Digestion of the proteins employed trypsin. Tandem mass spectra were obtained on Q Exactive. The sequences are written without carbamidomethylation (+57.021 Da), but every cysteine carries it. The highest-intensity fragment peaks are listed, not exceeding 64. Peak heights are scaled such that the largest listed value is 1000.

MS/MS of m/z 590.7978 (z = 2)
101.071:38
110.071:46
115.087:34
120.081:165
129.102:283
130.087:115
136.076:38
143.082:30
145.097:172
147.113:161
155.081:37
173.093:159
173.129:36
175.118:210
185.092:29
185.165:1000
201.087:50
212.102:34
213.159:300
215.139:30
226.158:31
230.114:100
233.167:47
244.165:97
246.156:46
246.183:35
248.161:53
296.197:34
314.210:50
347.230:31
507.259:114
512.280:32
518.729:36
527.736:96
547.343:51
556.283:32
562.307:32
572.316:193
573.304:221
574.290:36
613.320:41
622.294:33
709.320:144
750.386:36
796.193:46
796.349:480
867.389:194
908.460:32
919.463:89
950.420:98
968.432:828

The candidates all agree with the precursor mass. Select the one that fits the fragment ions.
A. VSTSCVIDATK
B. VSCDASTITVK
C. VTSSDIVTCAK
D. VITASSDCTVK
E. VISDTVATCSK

D, namely VITASSDCTVK.

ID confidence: high
Peak labels: a2 = 185.165, y9 = 968.432, y7 = 796.349, b2 = 213.159, y1-H2O = 129.102, y8 = 867.389, internal TA-CO = 145.097, y1 = 147.113, internal TA = 173.093, y6 = 709.320, y1-NH3 = 130.087, y4 = 507.259, y9-H2O = 950.420, b3 = 314.210, internal TA-H2O = 155.081, y2 = 246.183, b3-H2O = 296.197, y5 = 622.294, y3 = 347.230, internal IT = 215.139